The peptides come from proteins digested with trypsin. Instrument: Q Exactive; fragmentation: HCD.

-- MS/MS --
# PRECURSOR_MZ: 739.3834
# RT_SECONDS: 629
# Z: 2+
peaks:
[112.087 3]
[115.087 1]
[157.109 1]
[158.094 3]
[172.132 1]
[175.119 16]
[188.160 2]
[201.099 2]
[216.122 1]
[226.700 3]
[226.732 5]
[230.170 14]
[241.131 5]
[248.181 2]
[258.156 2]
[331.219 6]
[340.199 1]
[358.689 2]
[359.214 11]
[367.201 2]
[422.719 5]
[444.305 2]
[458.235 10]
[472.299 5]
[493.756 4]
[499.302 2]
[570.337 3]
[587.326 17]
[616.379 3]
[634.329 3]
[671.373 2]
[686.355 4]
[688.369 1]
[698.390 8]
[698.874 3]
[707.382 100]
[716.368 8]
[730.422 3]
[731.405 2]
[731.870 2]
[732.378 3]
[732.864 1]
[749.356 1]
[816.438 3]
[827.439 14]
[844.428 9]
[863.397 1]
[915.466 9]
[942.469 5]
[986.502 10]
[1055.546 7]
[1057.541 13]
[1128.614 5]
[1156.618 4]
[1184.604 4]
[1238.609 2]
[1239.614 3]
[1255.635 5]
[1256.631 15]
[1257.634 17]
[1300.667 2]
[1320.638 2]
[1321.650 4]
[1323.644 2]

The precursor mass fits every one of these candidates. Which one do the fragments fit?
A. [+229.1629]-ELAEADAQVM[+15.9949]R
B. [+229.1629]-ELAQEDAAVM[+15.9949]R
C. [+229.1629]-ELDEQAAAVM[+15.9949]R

C = [+229.1629]-ELDEQAAAVM[+15.9949]R.

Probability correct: 99%
Peak assignments: y1 +R = 175.119, b1 +[+229.1629]-E = 359.214, b2 +L = 472.299, b3 +D = 587.326, b4 +E = 716.368, b5 +Q = 844.428, b6 +A = 915.466, b7 +A = 986.502, b8 +A = 1057.541, b9 +V = 1156.618, y1-H2O = 157.109, y1-NH3 = 158.094, y2-CH4SO = 258.156, y5-CH4SO = 499.302, y6-CH4SO = 570.337, y7-CH4SO = 698.390, y8-CH4SO = 827.439, y9-CH4SO = 942.469, y10-CH4SO = 1055.546, a1 = 331.219, a2 = 444.305, a4 = 688.369, a5 = 816.438, a9 = 1128.614, parent-CH4SO++ = 707.382, imm R-NH3 = 112.087, cleaved tag = 230.170